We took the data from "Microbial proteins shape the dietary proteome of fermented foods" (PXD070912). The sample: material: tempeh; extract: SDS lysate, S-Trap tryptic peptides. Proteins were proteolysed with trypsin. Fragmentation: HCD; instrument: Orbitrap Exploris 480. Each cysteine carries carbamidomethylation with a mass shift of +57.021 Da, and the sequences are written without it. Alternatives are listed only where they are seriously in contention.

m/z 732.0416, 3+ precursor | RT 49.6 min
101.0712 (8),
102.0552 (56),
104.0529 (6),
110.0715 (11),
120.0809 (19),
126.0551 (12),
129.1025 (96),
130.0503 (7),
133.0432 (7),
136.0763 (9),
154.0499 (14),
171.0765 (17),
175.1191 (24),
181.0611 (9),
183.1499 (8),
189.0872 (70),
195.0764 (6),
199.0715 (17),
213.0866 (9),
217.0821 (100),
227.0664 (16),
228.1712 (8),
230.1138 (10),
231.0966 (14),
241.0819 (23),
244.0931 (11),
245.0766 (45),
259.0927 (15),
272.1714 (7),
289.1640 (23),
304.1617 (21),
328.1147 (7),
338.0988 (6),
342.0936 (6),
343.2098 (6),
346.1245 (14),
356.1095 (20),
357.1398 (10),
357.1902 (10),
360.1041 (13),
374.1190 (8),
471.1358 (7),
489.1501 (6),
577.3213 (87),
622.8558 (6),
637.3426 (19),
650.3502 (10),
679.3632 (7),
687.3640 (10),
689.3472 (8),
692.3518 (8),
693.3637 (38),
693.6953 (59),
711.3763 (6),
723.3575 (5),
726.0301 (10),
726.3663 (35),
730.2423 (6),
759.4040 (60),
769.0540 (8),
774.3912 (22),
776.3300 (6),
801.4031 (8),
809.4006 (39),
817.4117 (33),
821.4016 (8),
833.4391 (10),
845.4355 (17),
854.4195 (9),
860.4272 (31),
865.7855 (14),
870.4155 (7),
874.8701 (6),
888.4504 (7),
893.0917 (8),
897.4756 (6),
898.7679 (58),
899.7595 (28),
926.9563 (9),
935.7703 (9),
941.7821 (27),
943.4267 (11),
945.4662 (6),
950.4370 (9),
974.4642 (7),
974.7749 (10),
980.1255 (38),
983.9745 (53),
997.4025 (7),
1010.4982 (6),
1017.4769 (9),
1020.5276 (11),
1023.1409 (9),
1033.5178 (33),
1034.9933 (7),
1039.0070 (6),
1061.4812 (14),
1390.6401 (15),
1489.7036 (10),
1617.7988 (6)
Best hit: KVNLERPMYLEEDPHAPR (prob. 0.99)
Mods: none; Chemical formula: C96H152N28O29S; Error: +1.3 ppm; Bond coverage: 11 of 17; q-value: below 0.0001; Precursor neutral mass: 2193.103 Da; Order taken from the database: E5-L10, P14-H15
Ion assignments: 175.1191 (y1); 272.1714 (y2); 343.2098 (y3); 577.3213 (y5); 289.1640 (y5^2); 692.3518 (y6); 821.4016 (y7); 950.4370 (y8); 870.4155 (y14^2); 926.9563 (y15^2); 983.9745 (y16^2); 1033.5178 (y17^2); 689.3472 (y17^3); 228.1712 (b2); 622.8558 (b10^2); 687.3640 (b11^2); 1617.7988 (b13); 809.4006 (b13^2); 1010.4982 (b17^2); 726.0301 (prec-18^3); 726.3663 (prec-17^3); 356.1095 (int(EED-18)); 374.1190 (int(EED)); 102.0552 (imm. E); 104.0529 (imm. M); 110.0715 (imm. H); 136.0763 (imm. Y)